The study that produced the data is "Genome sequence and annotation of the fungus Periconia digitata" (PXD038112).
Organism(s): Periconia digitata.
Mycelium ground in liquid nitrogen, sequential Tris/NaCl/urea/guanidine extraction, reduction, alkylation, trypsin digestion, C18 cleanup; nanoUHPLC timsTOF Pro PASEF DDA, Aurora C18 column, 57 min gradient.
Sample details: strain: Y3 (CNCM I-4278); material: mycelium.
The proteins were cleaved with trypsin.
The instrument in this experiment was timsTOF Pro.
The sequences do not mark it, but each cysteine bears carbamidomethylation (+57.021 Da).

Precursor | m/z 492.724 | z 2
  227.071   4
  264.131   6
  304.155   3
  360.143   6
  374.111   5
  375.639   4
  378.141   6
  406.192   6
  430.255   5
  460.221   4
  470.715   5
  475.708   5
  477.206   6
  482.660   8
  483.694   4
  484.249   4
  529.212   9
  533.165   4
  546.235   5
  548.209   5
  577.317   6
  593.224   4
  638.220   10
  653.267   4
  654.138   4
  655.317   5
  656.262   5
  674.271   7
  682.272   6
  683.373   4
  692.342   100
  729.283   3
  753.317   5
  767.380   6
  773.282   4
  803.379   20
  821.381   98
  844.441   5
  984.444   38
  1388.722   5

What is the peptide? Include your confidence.
YEDETVTK, good, 95%

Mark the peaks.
{"577.317": "y5", "692.342": "y6", "821.381": "y7", "638.220": "b5", "803.379": "y7-H2O"}